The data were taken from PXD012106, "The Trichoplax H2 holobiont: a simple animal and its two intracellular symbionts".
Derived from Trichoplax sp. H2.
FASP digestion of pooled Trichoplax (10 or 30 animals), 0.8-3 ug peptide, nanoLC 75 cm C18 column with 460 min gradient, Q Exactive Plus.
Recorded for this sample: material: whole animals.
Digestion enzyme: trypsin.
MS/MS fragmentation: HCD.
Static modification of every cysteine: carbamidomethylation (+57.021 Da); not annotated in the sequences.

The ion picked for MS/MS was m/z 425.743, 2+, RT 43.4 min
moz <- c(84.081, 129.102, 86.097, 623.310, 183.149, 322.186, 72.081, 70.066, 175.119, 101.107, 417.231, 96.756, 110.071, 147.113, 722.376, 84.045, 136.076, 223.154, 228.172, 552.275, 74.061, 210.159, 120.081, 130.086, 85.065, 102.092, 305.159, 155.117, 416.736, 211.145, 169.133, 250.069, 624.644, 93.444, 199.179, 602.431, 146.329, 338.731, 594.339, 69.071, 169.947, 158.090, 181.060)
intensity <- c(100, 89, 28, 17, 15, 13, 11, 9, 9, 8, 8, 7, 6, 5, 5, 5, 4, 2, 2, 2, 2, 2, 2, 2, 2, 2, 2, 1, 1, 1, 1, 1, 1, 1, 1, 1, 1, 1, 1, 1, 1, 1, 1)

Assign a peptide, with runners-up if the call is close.
KVATEFR [very high, 99%]

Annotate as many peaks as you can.
72.081  imm(V)
74.061  imm(T)
84.045  imm(E-H2O)
84.081  imm(K-NH3)
101.107  a1
120.081  imm(F)
158.090  y1-NH3
175.119  y1
210.159  b2-H2O
211.145  b2-NH3
228.172  b2
305.159  y2-NH3
322.186  y2
416.736  prec-H2O(2+)
417.231  prec-NH3(2+)
552.275  y4
623.310  y5
722.376  y6

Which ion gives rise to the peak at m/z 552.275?
Ion: y4. m/z: 552.275. Corresponds to the last 4 residues (TEFR), charge 1+.